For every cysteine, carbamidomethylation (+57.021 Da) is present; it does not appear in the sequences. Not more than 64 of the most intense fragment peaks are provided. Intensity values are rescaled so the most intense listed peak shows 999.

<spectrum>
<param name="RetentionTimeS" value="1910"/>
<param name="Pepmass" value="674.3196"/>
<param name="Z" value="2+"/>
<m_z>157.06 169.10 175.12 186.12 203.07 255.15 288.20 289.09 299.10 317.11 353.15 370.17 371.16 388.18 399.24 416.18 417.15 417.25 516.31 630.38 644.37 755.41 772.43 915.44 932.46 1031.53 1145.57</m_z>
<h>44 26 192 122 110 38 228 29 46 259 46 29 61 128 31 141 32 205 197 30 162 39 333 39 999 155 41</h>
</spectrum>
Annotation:
175.12 y1
288.20 y2
417.25 y3
516.31 y4
644.37 y5
772.43 y6
932.46 y7
1031.53 y8
1145.57 y9
203.07 b2
317.11 b3
416.18 b4
399.24 y3-H2O
755.41 y6-NH3
915.44 y7-NH3
299.10 b3-H2O
388.18 a4
417.15 CQQ internal
Peptide call: SDNVCQQVELR (99%)
Modifications: only the fixed ones
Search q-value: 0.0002
From protein: Periplakin (PPL, A0A8I3P0I4)
Position in protein: 719-729
Organism: Canis lupus
Measured neutral mass: 1346.625 Da

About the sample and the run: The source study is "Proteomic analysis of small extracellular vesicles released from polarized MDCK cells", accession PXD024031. The sample comes from Canis lupus familiaris. Sample conditions: strain: MDCK; material: small extracellular vesicles (100,000 g pellet) from conditioned medium; medium: culture medium without fetal bovine serum. The peptides result from digestion with trypsin. Instrument of acquisition: Q Exactive.